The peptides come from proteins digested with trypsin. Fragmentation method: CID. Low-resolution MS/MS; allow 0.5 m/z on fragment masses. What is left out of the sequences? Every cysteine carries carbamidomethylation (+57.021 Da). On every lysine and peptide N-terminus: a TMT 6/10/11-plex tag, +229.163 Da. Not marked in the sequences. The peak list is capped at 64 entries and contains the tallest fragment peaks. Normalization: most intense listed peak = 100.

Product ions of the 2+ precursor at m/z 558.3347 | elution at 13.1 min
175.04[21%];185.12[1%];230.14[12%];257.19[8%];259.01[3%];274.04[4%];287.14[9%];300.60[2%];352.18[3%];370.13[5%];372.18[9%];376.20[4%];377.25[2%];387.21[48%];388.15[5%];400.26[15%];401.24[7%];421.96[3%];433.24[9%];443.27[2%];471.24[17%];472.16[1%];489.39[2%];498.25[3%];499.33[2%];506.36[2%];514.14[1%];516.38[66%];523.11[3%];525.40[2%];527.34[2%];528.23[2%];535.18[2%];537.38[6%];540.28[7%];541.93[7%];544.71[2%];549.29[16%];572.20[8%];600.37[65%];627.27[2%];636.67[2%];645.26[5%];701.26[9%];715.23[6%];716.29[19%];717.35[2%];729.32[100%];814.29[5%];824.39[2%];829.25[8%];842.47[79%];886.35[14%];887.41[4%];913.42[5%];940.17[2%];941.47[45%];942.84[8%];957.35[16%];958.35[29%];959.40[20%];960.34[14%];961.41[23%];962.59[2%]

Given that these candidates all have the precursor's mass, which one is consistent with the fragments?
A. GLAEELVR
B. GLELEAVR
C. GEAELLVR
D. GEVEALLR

GLAEELVR (A).

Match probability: 0.99
Peak annotations:
175.04 → y1
257.19 → y2-NH3
274.04 → y2
287.14 → b1
370.13 → y3-NH3
372.18 → a2
387.21 → y3
388.15 → y3 13C
400.26 → b2
443.27 → a3
471.24 → b3
472.16 → b3 13C
498.25 → y4-H2O
516.38 → y4
549.29 → precursor-H2O^2
600.37 → b4
645.26 → y5
716.29 → y6
717.35 → y6 13C
729.32 → b5
824.39 → b6-H2O
842.47 → b6
913.42 → a7
941.47 → b7